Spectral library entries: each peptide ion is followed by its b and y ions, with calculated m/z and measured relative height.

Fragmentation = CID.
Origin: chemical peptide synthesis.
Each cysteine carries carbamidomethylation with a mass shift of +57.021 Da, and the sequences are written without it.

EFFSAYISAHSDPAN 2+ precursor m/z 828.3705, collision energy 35
277.118	2	b(2)
301.151	29	y(3)
399.672	1	y(8)^2+
416.178	3	y(4)
424.187	3	b(3)
503.210	3	y(5)
511.219	3	b(4)
537.746	2	y(10)^2+
582.256	9	b(5)
616.781	2	y(12)^2+
640.269	16	y(6)
678.299	6	b(12)^2+
690.315	10	y(13)^2+
711.306	25	y(7)
726.825	14	b(13)^2+
745.319	19	b(6)
762.344	48	b(14)^2+
798.338	84	y(8)
858.403	27	b(7)
911.422	44	y(9)
945.435	9	b(8)
1016.472	4	b(9)
1074.485	45	y(10)
1145.522	10	y(11)
1153.531	7	b(10)
1232.554	13	y(12)
1240.563	6	b(11)
1355.590	100	b(12)
1379.623	4	y(13)
1523.680	6	b(14)

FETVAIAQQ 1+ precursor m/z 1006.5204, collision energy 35
346.172	3	y(3)
378.166	1	b(3)
459.256	22	y(4)
530.293	37	y(5)
548.271	12	b(5)
629.362	11	y(6)
661.356	64	b(6)
730.409	19	y(7)
732.393	55	b(7)
860.451	100	b(8)

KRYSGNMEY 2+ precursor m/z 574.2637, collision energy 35
182.081	4	y(1)
268.153	2	b(4)^2+
285.203	3	b(2)
311.124	3	y(2)
353.685	1	b(6)^2+
419.205	9	b(7)^2+
442.164	3	y(3)
448.267	2	b(3)
483.727	100	b(8)^2+
535.299	3	b(4)
556.207	13	y(4)
592.320	2	b(5)
706.363	11	b(6)
837.404	28	b(7)
863.324	3	y(7)
966.446	9	b(8)
1019.425	3	y(8)

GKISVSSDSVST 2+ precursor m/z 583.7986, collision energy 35
186.124	3	b(2)
207.098	13	y(2)
299.208	3	b(3)
306.166	1	y(3)
386.240	7	b(4)
387.703	3	b(8)^2+
393.198	2	y(4)
431.219	1	b(9)^2+
480.753	2	b(10)^2+
485.308	50	b(5)
508.225	3	y(5)
524.269	25	b(11)^2+
555.288	3	y(11)^2+
572.340	8	b(6)
595.257	4	y(6)
659.372	7	b(7)
682.289	36	y(7)
774.399	7	b(8)
781.357	8	y(8)
861.431	8	b(9)
868.389	5	y(9)
960.500	100	b(10)
981.474	6	y(10)
1047.532	18	b(11)

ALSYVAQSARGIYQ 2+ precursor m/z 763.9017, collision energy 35
310.140	50	y(2)
480.245	5	y(4)
534.292	2	b(5)
552.793	2	b(11)^2+
605.329	3	b(6)
609.336	18	b(12)^2+
628.325	1	y(11)^2+
636.346	6	y(5)
671.841	2	y(12)^2+
690.867	27	b(13)^2+
707.383	8	y(6)
728.383	3	y(13)^2+
733.388	6	b(7)
794.416	7	y(7)
820.420	3	b(8)
891.457	2	b(9)
922.474	5	y(8)
993.511	7	y(9)
1047.558	20	b(10)
1092.580	2	y(10)
1104.580	4	b(11)
1217.664	100	b(12)
1380.727	13	b(13)

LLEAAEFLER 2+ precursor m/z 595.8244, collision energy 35
175.119	3	y(1)
227.175	31	b(2)
304.162	20	y(2)
356.218	14	b(3)
382.701	1	y(6)^2+
417.246	18	y(3)
418.219	4	y(7)^2+
427.255	17	b(4)
482.740	15	y(8)^2+
498.292	20	b(5)
539.282	10	y(9)^2+
564.314	37	y(4)
627.335	13	b(6)
693.357	49	y(5)
764.394	52	y(6)
774.403	10	b(7)
835.431	50	y(7)
887.487	16	b(8)
964.473	100	y(8)
1016.530	8	b(9)
1077.557	3	y(9)

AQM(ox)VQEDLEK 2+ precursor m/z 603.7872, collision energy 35
200.103	23	b(2)
276.155	6	y(2)
347.138	24	b(3)
389.239	10	y(3)
446.207	18	b(4)
504.266	45	y(4)
568.269	11	y(9)^2+
574.265	13	b(5)
633.309	31	y(5)
703.308	10	b(6)
761.368	55	y(6)
818.335	7	b(7)
860.436	53	y(7)
931.419	7	b(8)
1007.471	100	y(8)
1060.462	13	b(9)

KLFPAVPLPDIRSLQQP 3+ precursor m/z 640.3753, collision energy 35
244.129	4	y(2)
372.188	2	y(3)
377.237	10	b(7)^2+
389.255	1	b(3)
433.779	3	b(8)^2+
482.305	1	b(9)^2+
527.288	17	y(9)^2+
539.818	1	b(10)^2+
572.304	4	y(5)
596.360	3	b(11)^2+
632.356	3	y(11)^2+
656.413	17	b(6)
674.411	19	b(12)^2+
717.927	3	b(13)^2+
728.405	2	y(6)
765.936	1	y(14)^2+
774.469	26	b(14)^2+
838.498	100	b(15)^2+
839.470	34	y(15)^2+
841.489	1	y(7)
866.550	19	b(8)
902.528	86	b(16)^2+
1053.569	7	y(9)
1078.630	1	b(10)

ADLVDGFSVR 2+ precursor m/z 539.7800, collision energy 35
175.119	3	y(1)
187.071	2	b(2)
274.187	4	y(2)
300.155	26	b(3)
361.219	19	y(3)
390.206	9	y(7)^2+
399.224	29	b(4)
446.748	32	y(8)^2+
504.261	4	y(9)^2+
508.288	8	y(4)
514.251	20	b(5)
565.309	30	y(5)
571.272	3	b(6)
680.336	100	y(6)
718.341	13	b(7)
779.405	35	y(7)
805.373	3	b(8)
892.489	7	y(8)
904.441	3	b(9)

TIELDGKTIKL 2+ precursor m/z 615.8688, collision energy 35
215.139	11	b(2)
260.197	7	y(2)
344.182	11	b(3)
373.281	3	y(3)
387.740	2	y(7)^2+
444.282	2	y(8)^2+
457.266	7	b(4)
474.329	5	y(4)
486.274	4	b(9)^2+
508.803	25	y(9)^2+
550.322	100	b(10)^2+
565.345	5	y(10)^2+
572.293	11	b(5)
602.424	3	y(5)
629.314	3	b(6)
659.445	17	y(6)
757.409	10	b(7)
774.472	16	y(7)
858.457	5	b(8)
887.556	19	y(8)
971.541	24	b(9)
1016.599	29	y(9)
1099.636	2	b(10)

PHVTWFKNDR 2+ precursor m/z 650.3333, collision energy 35
235.119	85	b(2)
290.146	2	y(2)
311.161	1	b(5)^2+
334.187	14	b(3)
340.180	2	y(5)^2+
404.189	16	y(3)
433.219	3	y(6)^2+
435.235	7	b(4)
483.743	5	y(7)^2+
505.764	3	b(8)^2+
532.284	15	y(4)
533.277	19	y(8)^2+
563.277	7	b(9)^2+
601.807	74	y(9)^2+
621.314	18	b(5)
679.352	31	y(5)
768.383	10	b(6)
865.432	35	y(6)
896.478	8	b(7)
966.479	100	y(7)
1010.521	2	b(8)
1065.548	89	y(8)
1125.548	29	b(9)
1202.607	2	y(9)

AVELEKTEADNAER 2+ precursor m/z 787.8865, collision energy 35
300.155	7	b(3)
304.162	2	y(2)
375.199	4	y(3)
413.239	7	b(4)
453.202	2	y(8)^2+
486.256	1	b(9)^2+
489.242	43	y(4)
517.249	7	y(9)^2+
542.282	14	b(5)
581.770	3	y(10)^2+
604.269	14	y(5)
636.309	1	b(12)^2+
638.312	24	y(11)^2+
670.377	5	b(6)
675.306	32	y(6)
702.834	29	y(12)^2+
752.368	8	y(13)^2+
771.425	23	b(7)
804.348	30	y(7)
900.467	10	b(8)
905.396	100	y(8)
971.504	7	b(9)
1033.491	54	y(9)
1086.531	24	b(10)
1162.533	26	y(10)
1200.574	1	b(11)
1271.611	2	b(12)
1275.618	7	y(11)
1400.654	5	b(13)
1404.660	2	y(12)

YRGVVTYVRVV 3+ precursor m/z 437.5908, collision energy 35
236.666	10	y(4)^2+
288.169	10	b(5)^2+
318.197	56	y(5)^2+
338.692	49	b(6)^2+
368.721	49	y(6)^2+
373.256	26	y(3)
418.255	8	y(7)^2+
420.224	51	b(7)^2+
467.790	5	y(8)^2+
469.758	26	b(8)^2+
472.324	100	y(4)
476.262	13	b(4)
547.809	8	b(9)^2+
575.330	38	b(5)
597.343	18	b(10)^2+
635.388	51	y(5)
676.378	26	b(6)
736.435	18	y(6)
839.441	5	b(7)

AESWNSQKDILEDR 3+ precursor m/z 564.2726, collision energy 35
175.119	2	y(1)
201.087	5	b(2)
288.119	1	b(3)
290.146	2	y(2)
419.188	11	y(3)
444.743	3	y(7)^2+
466.217	3	b(8)^2+
523.731	6	b(9)^2+
532.273	25	y(4)
552.288	17	y(9)^2+
580.273	7	b(10)^2+
609.310	9	y(10)^2+
636.815	2	b(11)^2+
645.357	3	y(5)
675.273	7	b(6)
701.336	2	b(12)^2+
702.349	12	y(11)^2+
745.865	100	y(12)^2+
758.849	1	b(13)^2+
760.384	3	y(6)
803.332	2	b(7)
810.387	3	y(13)^2+
931.427	1	b(8)
1046.454	2	b(9)